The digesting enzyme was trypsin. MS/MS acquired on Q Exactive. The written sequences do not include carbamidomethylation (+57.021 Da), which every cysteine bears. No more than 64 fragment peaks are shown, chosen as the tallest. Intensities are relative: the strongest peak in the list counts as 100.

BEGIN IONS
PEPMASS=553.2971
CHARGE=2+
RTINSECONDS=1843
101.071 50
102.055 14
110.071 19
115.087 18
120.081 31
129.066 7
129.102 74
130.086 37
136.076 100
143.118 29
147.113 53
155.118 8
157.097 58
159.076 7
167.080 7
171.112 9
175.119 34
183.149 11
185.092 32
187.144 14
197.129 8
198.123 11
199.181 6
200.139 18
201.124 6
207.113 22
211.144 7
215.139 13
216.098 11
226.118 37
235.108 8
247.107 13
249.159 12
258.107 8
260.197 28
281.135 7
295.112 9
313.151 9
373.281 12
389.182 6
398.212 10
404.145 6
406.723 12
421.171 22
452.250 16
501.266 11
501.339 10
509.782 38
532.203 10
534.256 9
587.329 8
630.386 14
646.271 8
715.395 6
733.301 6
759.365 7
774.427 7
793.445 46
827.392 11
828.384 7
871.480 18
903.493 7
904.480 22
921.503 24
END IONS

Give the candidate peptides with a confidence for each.
SPQYEQILK
Estimated confidence: confident

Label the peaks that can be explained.
136.076 = imm(Y) | 129.102 = y1-H2O | 157.097 = a2 | 147.113 = y1 | 101.071 = imm(Q) | 793.445 = y6 | 509.782 = y8^2+ | 226.118 = internal-PQ | 130.086 = y1-NH3 | 185.092 = b2 | 260.197 = y2 | 921.503 = y7 | 421.171 = internal-QYE | 904.480 = y7-NH3 | 452.250 = y7-H2O^2+ | 630.386 = y5 | 102.055 = imm(E) | 373.281 = y3 | 501.266 = y8-NH3^2+ | 198.123 = internal-PQ-CO | 501.339 = y4 | 534.256 = internal-YEQI | 313.151 = b3 | 258.107 = internal-EQ | 903.493 = y7-H2O | 759.365 = internal-PQYEQI | 828.384 = b7-H2O | 167.080 = b2-H2O | 389.182 = internal-PQY

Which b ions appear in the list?
b2 and b3.